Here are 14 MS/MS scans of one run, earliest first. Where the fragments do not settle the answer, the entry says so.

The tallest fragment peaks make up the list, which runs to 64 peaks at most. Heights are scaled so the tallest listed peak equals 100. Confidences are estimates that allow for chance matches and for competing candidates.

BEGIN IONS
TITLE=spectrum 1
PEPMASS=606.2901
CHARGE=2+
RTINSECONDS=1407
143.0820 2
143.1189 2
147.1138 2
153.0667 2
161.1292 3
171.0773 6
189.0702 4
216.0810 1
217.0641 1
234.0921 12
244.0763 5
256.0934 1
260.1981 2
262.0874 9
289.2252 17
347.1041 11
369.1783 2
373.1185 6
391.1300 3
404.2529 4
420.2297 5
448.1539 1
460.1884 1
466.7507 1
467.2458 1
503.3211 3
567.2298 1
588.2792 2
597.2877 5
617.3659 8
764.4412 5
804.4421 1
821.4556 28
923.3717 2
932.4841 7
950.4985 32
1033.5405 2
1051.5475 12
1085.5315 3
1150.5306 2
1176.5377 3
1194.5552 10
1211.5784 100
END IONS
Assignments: 143.1189 y1-H2O+, 161.1292 y1+, 234.0921 a2+, 244.0763 b2-H2O+, 262.0874 b2+, 289.2252 y2+, 373.1185 b3-H2O+, 391.1300 b3+, 404.2529 y3+, 448.1539 b4+, 466.7507 y8-H2O++, 503.3211 y4+, 597.2877 p-H2O++, 617.3659 y5+, 764.4412 y6+, 821.4556 y7+, 932.4841 y8-H2O+, 950.4985 y8+, 1033.5405 y9-H2O+, 1051.5475 y9+, 1211.5784 p+
What it could be:
* C[Carbamidomethyl]TEGFNVDKK[Methyl] | weak
* C[Carbamidomethyl]TEGFNVDK[Methyl]K | weak
Localization is not certain.

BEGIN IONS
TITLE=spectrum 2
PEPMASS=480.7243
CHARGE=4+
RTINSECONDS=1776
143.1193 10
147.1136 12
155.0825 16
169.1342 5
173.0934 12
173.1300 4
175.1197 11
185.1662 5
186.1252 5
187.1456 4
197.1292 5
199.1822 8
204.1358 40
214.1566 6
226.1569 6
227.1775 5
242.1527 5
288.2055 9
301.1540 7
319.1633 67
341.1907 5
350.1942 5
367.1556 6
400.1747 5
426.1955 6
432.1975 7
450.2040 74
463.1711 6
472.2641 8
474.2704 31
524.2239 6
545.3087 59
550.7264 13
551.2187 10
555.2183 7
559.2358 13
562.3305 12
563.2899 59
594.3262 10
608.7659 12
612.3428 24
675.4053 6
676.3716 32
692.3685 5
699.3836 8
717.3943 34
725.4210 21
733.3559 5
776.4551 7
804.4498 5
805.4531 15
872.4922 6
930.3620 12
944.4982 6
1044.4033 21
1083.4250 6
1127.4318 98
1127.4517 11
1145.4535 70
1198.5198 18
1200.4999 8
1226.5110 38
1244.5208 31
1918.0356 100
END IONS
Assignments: 147.1136 y1+, 186.1252 y2-H2O+, 199.1822 internal-IL-CO, 204.1358 y2+, 227.1775 internal-IL, 301.1540 y3-H2O+, 319.1633 y3+, 426.1955 b3+, 432.1975 y4-H2O+, 450.2040 y4+, 563.2899 y5+, 676.3716 y6+, 930.3620 b7+, 1044.4033 b9+, 1127.4517 b10-H2O+, 1145.4535 b10+, 1226.5110 b11-H2O+, 1244.5208 b11+
What it could be:
* KC[Carbamidomethyl]HTC[Carbamidomethyl]QN[Deamidated]GGTVILMDGK | strong
* KC[Carbamidomethyl]HTC[Carbamidomethyl]Q[Deamidated]NGGTVILMDGK | very weak
Localization is not certain.
Modified residues: carbamidomethylation on C2, carbamidomethylation on C5 and deamidation on N7
Precursor mass error: -1.0 ppm
Share of listed intensity explained: 43%
Cleavages seen: 10 of 16
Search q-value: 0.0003

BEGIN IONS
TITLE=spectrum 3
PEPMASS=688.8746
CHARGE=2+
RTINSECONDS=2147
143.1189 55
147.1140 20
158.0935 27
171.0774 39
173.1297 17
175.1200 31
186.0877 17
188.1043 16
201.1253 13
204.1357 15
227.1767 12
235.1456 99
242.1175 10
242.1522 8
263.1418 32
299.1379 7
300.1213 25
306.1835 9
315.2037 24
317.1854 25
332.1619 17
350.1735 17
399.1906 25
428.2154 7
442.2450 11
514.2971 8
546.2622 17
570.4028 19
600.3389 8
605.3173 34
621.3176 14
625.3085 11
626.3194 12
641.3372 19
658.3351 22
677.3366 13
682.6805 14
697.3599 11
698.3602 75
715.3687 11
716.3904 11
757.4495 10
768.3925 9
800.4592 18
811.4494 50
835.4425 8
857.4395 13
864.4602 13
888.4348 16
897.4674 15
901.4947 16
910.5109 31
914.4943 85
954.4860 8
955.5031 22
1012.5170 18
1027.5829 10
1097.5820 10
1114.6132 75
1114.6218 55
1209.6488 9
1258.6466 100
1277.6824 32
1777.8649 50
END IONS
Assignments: 147.1140 y1+, 201.1253 y2-NH3+, 235.1456 a2+, 263.1418 b2+, 315.2037 y3+, 332.1619 b3-H2O+, 350.1735 b3+, 514.2971 y9++, 570.4028 y5+, 800.4592 y7+, 897.4674 y8-NH3+, 914.4943 y8+, 1027.5829 y9+, 1097.5820 y10-NH3+, 1114.6132 y10+, 1277.6824 y11+
What it could be:
* VYSLNDDLK[Methyl]PAK | strong
Modified residues: methylation on K9
Precursor mass error: -0.1 ppm
Share of listed intensity explained: 32%
Cleavages seen: 8 of 11
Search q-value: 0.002

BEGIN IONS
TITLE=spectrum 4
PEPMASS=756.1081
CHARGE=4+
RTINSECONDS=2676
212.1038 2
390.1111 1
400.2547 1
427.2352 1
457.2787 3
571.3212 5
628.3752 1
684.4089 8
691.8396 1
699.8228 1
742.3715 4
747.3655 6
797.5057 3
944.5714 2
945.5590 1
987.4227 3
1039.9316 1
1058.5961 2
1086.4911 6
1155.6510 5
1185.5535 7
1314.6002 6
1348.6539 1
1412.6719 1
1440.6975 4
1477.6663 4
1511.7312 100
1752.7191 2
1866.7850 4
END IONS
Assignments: 390.1111 internal-DC[Carbamidomethyl]N, 400.2547 y3+, 457.2787 y4+, 571.3212 y5+, 684.4089 y6+, 944.5714 y8+, 987.4227 b8+, 1058.5961 y9+, 1086.4911 b9+, 1155.6510 y10+, 1185.5535 b10+, 1314.6002 b11+, 1477.6663 b12+, 1752.7191 b14+, 1866.7850 b15+
What it could be:
* KEEYGHNEVVEYDC[Carbamidomethyl]NPNFIINGPK[Formyl]K | strong
Modified residues: carbamidomethylation on C14 and formylation on K24
Precursor mass error: +1.9 ppm
Share of listed intensity explained: 31%
Cleavages seen: 13 of 24
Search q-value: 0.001

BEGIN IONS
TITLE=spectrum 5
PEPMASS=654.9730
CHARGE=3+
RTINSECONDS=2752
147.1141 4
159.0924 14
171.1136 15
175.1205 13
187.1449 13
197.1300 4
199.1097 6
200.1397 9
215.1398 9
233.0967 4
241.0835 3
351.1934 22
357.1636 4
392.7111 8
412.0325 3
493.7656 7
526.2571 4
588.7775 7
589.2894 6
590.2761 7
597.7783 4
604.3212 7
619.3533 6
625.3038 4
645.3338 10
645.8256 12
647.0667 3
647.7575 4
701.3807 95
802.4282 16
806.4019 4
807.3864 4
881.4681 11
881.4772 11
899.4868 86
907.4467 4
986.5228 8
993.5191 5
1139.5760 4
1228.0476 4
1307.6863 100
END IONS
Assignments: 159.0924 imm W, 171.1136 internal-PT-CO, 175.1205 y1+, 187.1449 a2+, 197.1300 b2-H2O+, 199.1097 internal-PT, 215.1398 b2+, 351.1934 y5++, 357.1636 b3-H2O+, 392.7111 y6-H2O++, 493.7656 y8++, 604.3212 y4+, 701.3807 y5+, 802.4282 y6+, 881.4681 y7-H2O+, 899.4868 y7+, 986.5228 y8+
What it could be:
* ITC[Carbamidomethyl]TEEGWSPTPK[Formyl]C[Carbamidomethyl]LR | weak

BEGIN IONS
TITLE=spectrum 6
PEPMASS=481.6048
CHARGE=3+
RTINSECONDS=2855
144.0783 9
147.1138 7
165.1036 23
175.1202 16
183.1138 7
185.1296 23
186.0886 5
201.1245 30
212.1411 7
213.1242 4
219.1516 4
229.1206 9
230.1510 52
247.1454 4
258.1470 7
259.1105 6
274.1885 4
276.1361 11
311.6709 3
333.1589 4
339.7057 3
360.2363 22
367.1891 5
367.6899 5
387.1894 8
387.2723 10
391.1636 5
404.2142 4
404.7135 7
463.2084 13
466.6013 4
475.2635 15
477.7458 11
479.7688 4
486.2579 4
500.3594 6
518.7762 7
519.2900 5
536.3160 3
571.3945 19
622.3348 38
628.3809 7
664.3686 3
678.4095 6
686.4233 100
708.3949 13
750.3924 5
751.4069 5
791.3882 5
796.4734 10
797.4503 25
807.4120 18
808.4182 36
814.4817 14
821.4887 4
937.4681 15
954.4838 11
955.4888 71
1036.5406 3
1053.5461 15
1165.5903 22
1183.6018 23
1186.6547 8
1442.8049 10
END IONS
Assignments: 147.1138 y1+, 311.6709 b5++, 479.7688 y8++, 518.7762 b9++, 536.3160 y9++, 622.3348 b5+, 708.3949 y6+, 821.4887 y7+, 937.4681 b8+, 1036.5406 b9+, 1165.5903 b10-H2O+, 1183.6018 b10+, 1186.6547 y10+, 1442.8049 p+
What it could be:
* [Carbamidomethyl]-AKDLHLSDVFLK | weak
* AK[Carbamidomethyl]DLHLSDVFLK | very weak
Localization is not certain.

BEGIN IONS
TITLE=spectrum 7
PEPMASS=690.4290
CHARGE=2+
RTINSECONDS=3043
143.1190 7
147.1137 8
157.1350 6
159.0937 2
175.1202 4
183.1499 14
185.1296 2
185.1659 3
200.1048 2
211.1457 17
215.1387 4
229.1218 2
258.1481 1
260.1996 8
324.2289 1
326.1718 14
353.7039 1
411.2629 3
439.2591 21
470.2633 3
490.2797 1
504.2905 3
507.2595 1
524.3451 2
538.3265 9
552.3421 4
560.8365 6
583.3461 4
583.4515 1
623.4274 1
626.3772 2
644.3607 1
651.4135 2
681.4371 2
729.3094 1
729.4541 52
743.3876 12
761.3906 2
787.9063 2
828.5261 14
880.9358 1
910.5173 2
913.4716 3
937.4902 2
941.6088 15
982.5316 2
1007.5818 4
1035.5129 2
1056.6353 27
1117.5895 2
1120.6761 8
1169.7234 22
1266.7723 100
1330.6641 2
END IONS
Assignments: 147.1137 y1+, 183.1499 a2+, 211.1457 b2+, 229.1218 internal-LD, 260.1996 y2+, 324.2289 b3+, 326.1718 internal-PLD, 411.2629 a4+, 439.2591 b4+, 470.2633 internal-PK[Methyl]TE, 524.3451 a5+, 538.3265 internal-PLDLV, 552.3421 b5+, 560.8365 b10++, 583.3461 internal-PK[Methyl]TEI, 651.4135 b6+, 681.4371 p-H2O++, 729.4541 y6+, 828.5261 y7+, 941.6088 y8+, 1056.6353 y9+, 1120.6761 b10+, 1169.7234 y10+, 1266.7723 y11+
What it could be:
* IPLDLVPK[Methyl]TEIK | moderate
* IPLDLVPKTE[Methyl]IK | very weak
Localization is not certain.

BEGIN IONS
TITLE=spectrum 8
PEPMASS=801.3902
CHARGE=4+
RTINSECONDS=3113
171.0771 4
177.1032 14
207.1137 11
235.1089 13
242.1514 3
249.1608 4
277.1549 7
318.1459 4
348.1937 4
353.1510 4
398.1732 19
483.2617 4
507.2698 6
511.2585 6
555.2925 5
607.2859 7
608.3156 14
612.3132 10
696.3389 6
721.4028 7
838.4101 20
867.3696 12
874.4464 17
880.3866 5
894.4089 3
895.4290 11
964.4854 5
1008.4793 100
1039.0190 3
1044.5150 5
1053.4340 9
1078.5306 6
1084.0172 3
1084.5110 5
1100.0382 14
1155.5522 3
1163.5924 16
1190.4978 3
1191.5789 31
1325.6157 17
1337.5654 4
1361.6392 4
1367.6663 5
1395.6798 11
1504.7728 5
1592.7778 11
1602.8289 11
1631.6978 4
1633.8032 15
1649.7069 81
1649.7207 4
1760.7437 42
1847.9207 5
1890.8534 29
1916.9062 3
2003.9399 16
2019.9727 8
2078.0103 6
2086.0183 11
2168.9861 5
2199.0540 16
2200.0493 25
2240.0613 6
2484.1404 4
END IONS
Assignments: 507.2698 y4+, 608.3156 y5+, 696.3389 b12++, 721.4028 y6+, 964.4854 y8+, 1100.0382 y20-H2O++, 1504.7728 b13+, 1633.8032 b14+, 1847.9207 b16+, 2199.0540 y20-H2O+, 2200.0493 y20-NH3+
What it could be:
* RPSC[Carbamidomethyl]DIDK[Methyl]PPPNIELTGNGYNELTGQFR | very weak

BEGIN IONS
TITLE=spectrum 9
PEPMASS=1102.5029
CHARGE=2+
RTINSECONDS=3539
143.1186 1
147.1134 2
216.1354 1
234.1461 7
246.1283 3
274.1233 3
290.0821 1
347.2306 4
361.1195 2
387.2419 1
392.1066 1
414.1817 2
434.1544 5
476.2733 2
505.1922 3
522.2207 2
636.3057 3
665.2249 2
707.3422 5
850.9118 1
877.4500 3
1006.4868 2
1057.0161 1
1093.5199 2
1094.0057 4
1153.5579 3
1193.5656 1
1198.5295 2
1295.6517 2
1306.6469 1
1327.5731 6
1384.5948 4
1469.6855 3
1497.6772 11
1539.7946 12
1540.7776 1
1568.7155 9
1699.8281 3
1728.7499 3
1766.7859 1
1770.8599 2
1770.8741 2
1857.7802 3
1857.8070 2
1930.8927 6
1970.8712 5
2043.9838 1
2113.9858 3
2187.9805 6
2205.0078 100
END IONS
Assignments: 147.1134 y1+, 216.1354 y2-H2O+, 234.1461 y2+, 246.1283 a2+, 274.1233 b2+, 290.0821 internal-C[Carbamidomethyl]E, 347.2306 y3+, 361.1195 internal-AC[Carbamidomethyl]E, 387.2419 internal-PFK[Methyl], 392.1066 internal-C[Carbamidomethyl]AC[Carbamidomethyl], 434.1544 b3+, 476.2733 y4+, 505.1922 b4+, 636.3057 y5+, 665.2249 b5+, 707.3422 y6+, 877.4500 y8+, 1006.4868 y9+, 1094.0057 p-NH3++, 1153.5579 y10+, 1198.5295 b9+, 1327.5731 b10+, 1384.5948 b11+, 1469.6855 a12+, 1497.6772 b12+, 1539.7946 y13+, 1568.7155 b13+, 1699.8281 y14+, 1728.7499 b14+, 1770.8599 y15+, 1857.7802 b15+, 1930.8927 y16+, 1970.8712 b16+, 2043.9838 y17+
What it could be:
* C[Carbamidomethyl]LC[Carbamidomethyl]AC[Carbamidomethyl]PFK[Methyl]FEGIAC[Carbamidomethyl]EISK | strong
Modified residues: carbamidomethylation on C1, carbamidomethylation on C3, carbamidomethylation on C5, methylation on K8 and carbamidomethylation on C14
Precursor mass error: -1.0 ppm
Share of listed intensity explained: 49%
Cleavages seen: 15 of 17
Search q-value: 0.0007

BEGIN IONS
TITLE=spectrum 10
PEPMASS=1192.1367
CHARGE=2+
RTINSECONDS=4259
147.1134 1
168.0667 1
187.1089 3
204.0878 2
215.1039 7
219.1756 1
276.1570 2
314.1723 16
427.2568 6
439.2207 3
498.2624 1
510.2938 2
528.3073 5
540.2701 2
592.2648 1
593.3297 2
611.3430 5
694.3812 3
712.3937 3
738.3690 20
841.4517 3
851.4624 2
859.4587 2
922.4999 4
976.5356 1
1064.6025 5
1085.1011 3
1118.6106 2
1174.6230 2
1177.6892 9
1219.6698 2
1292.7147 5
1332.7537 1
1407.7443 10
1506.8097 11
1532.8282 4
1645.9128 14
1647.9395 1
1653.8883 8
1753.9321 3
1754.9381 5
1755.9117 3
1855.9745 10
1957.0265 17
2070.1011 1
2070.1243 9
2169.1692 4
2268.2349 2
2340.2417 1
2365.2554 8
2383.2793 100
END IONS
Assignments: 147.1134 y1+, 187.1089 a2+, 215.1039 b2+, 276.1570 y2+, 314.1723 b3+, 427.2568 b4+, 439.2207 y3+, 510.2938 b5-H2O+, 528.3073 b5+, 540.2701 y4+, 592.2648 internal-PTTYE, 611.3430 b6-H2O+, 712.3937 b7-H2O+, 738.3690 y6+, 851.4624 y7+, 859.4587 b8-H2O+, 922.4999 y8+, 976.5356 b9+, 1064.6025 y9+, 1085.1011 y19++, 1177.6892 y10+, 1292.7147 y11+, 1407.7443 y12+, 1506.8097 y13+, 1532.8282 b14+, 1645.9128 b15+, 1653.8883 y14+, 1754.9381 y15+, 1855.9745 y16+, 1957.0265 y17+, 2070.1011 y18+, 2169.1692 y19+, 2268.2349 y20+, 2383.2793 p+
What it could be:
* DVVLTTTFVDDIK[Methyl]ALPTTYEK | strong
Modified residues: methylation on K13
Precursor mass error: +0.8 ppm
Share of listed intensity explained: 86%
Cleavages seen: 19 of 20
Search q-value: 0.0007

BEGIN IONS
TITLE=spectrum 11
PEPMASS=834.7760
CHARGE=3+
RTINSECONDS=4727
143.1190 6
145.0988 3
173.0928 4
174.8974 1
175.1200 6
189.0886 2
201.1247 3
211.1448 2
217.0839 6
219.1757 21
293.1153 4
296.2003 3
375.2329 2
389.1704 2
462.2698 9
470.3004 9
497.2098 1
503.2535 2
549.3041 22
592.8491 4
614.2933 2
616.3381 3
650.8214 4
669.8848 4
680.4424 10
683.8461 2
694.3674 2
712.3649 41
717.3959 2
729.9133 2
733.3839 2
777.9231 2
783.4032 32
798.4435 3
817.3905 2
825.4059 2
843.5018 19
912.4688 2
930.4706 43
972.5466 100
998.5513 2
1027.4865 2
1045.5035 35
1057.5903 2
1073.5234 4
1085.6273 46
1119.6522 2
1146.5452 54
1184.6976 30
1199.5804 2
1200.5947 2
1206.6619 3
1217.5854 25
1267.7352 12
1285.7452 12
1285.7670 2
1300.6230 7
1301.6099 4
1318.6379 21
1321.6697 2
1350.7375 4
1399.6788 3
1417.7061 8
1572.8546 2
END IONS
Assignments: 145.0988 internal-TA-CO, 173.0928 internal-TA, 175.1200 y1+, 189.0886 internal-ST, 201.1247 internal-VT, 211.1448 b2-NH3+, 217.0839 internal-TD, 293.1153 internal-YE, 375.2329 y3+, 389.1704 internal-TATD, 462.2698 y4+, 470.3004 b4+, 503.2535 internal-PLYE, 549.3041 y5+, 592.8491 b10++, 616.3381 internal-PLYEL, 650.8214 y12-H2O++, 669.8848 b12-H2O++, 680.4424 b6+, 712.3649 y6+, 777.9231 b14-H2O++, 783.4032 y7+, 843.5018 b7+, 912.4688 y8-H2O+, 930.4706 y8+, 972.5466 b8+, 1027.4865 y9-H2O+, 1045.5035 y9+, 1085.6273 b9+, 1146.5452 y10+, 1184.6976 b10+, 1199.5804 y11-H2O+, 1217.5854 y11+, 1267.7352 b11-H2O+, 1285.7452 b11+, 1300.6230 y12-H2O+, 1301.6099 y12-NH3+, 1318.6379 y12+, 1399.6788 y13-H2O+, 1417.7061 y13+, 1572.8546 b14+
What it could be:
* VKVE[Methyl]PLYELVTATDFAYSSTVR | weak
* VK[Methyl]VEPLYELVTATDFAYSSTVR | very weak
Localization is not certain.

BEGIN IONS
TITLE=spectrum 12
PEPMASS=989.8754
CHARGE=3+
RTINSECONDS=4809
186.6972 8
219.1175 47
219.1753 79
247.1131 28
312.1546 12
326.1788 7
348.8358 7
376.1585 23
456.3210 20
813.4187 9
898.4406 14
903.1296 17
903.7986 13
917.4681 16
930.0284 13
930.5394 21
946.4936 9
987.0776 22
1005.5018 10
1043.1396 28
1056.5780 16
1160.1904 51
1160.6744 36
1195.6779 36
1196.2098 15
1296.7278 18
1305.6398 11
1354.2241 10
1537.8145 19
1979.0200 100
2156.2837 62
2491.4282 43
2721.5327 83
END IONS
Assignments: none
What it could be: unknown

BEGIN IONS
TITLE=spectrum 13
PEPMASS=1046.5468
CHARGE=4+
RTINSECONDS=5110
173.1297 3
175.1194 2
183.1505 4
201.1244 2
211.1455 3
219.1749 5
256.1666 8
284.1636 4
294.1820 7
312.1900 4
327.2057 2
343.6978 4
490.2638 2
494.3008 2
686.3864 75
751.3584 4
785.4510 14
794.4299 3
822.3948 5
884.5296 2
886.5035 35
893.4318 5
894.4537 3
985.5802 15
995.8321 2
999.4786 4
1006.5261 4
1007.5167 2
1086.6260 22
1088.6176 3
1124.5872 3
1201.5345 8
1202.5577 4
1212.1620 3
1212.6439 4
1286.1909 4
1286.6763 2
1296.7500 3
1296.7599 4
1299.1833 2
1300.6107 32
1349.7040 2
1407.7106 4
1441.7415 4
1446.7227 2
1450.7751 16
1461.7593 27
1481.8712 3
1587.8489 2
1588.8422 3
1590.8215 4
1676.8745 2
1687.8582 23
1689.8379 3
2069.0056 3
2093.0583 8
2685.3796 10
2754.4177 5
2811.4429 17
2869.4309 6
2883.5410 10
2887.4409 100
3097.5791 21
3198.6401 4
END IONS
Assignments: 173.1297 a2+, 175.1194 y1+, 183.1505 internal-PI-CO, 201.1244 b2+, 211.1455 internal-PI, 284.1636 b3-H2O+, 343.6978 y6++, 490.2638 y4+, 686.3864 y6+, 785.4510 y7+, 886.5035 y8+, 985.5802 y9+, 999.4786 b10+, 1086.6260 y10+, 1201.5345 b12+, 1296.7500 y12+, 1300.6107 b13+, 1590.8215 b31-H2O++, 2069.0056 b21+, 2685.3796 b26+, 2754.4177 b27-H2O+, 2869.4309 b28-H2O+, 2887.4409 b28+, 3097.5791 b30+, 3198.6401 b31+
What it could be:
* VTTVASHTSDSDVPSGVTEVVVK[Methyl]LFDSDPITVTVPVEVSR | very weak

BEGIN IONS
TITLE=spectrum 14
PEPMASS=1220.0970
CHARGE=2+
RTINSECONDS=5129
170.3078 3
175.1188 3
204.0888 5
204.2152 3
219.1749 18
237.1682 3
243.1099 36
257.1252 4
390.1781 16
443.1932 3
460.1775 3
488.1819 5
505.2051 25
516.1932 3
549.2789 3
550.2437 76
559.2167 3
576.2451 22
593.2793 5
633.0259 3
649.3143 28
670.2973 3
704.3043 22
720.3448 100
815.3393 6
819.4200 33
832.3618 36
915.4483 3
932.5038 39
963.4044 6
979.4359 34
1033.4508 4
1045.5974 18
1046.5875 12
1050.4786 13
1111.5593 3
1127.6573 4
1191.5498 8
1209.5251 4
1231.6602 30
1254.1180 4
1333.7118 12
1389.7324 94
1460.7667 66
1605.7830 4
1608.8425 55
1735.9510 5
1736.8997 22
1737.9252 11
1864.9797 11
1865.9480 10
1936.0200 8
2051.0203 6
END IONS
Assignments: 175.1188 y1+, 243.1099 b2+, 257.1252 internal-QQ, 390.1781 b3+, 443.1932 internal-DAQQ, 488.1819 b4-NH3+, 505.2051 b4+, 550.2437 y5+, 559.2167 b5-NH3+, 576.2451 b5+, 649.3143 y6+, 704.3043 b6+, 720.3448 y7+, 815.3393 b7-NH3+, 819.4200 y8+, 832.3618 b7+, 932.5038 y9+, 979.4359 b8+, 1033.4508 b9-NH3+, 1045.5974 y10+, 1050.4786 b9+, 1231.6602 y11+, 1389.7324 y13+, 1460.7667 y14+
What it could be:
* [Carbamidomethyl]-ANFDAQQFAGTWLLVAVGSAC[Carbamidomethyl]R | moderate

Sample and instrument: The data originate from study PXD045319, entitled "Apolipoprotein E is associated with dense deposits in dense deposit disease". The sample was obtained from Homo sapiens. FFPE kidney sections; glomeruli laser-microdissected, heat-extracted in Tris/zwittergent, reduced (TCEP), alkylated, trypsin/LysC digested; nanoLC C18 80-min gradient, DDA on Orbitrap Exploris 480 or Q Exactive HF. Experimental condition: material: laser-microdissected glomeruli (FFPE kidney biopsy); clinical group: dense deposit disease. The digest was prepared with trypsin.